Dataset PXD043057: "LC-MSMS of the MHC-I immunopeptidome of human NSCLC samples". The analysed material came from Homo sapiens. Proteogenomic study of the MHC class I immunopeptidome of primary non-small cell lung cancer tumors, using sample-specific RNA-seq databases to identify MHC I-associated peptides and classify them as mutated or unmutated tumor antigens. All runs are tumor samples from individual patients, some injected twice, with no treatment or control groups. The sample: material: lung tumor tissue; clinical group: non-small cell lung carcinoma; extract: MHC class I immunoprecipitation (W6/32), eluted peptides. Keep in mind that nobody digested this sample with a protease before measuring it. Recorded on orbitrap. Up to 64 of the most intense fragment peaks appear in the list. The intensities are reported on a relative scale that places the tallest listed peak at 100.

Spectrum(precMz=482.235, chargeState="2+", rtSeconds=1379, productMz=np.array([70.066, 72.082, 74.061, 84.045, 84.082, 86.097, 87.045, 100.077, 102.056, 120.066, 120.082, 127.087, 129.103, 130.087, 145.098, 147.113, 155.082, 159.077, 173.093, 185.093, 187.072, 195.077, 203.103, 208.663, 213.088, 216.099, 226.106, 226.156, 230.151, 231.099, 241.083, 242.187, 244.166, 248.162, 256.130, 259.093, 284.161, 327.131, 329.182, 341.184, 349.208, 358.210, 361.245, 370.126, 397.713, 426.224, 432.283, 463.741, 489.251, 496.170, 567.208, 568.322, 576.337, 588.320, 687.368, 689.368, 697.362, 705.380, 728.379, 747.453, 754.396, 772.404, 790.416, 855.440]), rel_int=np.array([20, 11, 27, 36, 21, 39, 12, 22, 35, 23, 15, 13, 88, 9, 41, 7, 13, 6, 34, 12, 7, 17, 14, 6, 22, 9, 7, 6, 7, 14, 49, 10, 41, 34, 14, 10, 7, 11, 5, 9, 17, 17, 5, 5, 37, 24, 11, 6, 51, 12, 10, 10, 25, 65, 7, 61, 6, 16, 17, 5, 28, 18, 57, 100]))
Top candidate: EEEGSALKT
Match probability: 0.99
Competing matches: n/a
Chemical formula: C39H66N10O18
Explained intensity: 27%
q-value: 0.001
Protein: Nestin (NES, P48681)
Location: 1581-1589
Measured neutral mass: 962.455 Da
Stretches of unproven order: G4-S5
Assignments: 74.061: imm(T) | 84.045: imm(E-H2O) | 84.082: imm(K-NH3) | 86.097: imm(L/I) | 102.056: a1 | 120.066: y1 | 216.099: int(GSA) | 230.151: y2-H2O | 231.099: a2 | 241.083: b2-H2O | 248.162: y2 | 259.093: b2 | 329.182: int(GSAL) | 361.245: y3 | 370.126: b3-H2O | 432.283: y4 | 576.337: y6 | 687.368: y7-H2O | 705.380: y7
Further peaks fit a co-eluting peptide: ATTTVMNPK/2 at m/z 481.75, with 147.113: y1 | 173.093: b2 | 244.166: y2 | 358.210: y3 | 489.251: y4 | 588.320: y5 | 689.368: y6 | 790.416: y7